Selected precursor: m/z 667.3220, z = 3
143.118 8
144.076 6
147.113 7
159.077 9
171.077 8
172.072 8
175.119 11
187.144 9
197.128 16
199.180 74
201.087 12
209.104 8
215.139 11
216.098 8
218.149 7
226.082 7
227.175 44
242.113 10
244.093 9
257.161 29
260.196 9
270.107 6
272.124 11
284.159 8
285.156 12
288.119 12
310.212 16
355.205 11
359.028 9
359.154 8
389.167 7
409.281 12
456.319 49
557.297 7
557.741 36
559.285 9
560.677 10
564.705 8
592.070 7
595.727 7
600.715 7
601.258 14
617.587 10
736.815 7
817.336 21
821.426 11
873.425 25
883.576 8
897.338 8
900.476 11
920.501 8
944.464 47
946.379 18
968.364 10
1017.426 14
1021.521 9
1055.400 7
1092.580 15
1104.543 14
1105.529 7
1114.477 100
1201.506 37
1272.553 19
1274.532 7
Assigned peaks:
147.113  y1
159.077  internal SA
187.144  internal IT-CO
197.128  internal IT-H2O
199.180  a2
201.087  internal AE
209.104  internal HA
215.139  internal IT
218.149  y2
227.175  b2
270.107  internal SAE-H2O
272.124  internal AEA
288.119  internal SAE
355.205  y3
359.154  internal SAEA
389.167  internal TSAE
557.741  y9++
601.258  y10++
736.815  y13++
817.336  y6
946.379  y7
1017.426  y8
1114.477  y9
1201.506  y10
1272.553  y11
Candidates: {"LIITSAEASPAEC(pam)C(cam)QHAK": 0.75}
Neutral mass: 1998.944 Da

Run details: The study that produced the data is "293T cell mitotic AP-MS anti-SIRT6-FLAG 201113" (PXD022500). The sample material stems from Homo sapiens. The proteins were cleaved with trypsin. Spectra were recorded on Q Exactive HF using HCD fragmentation.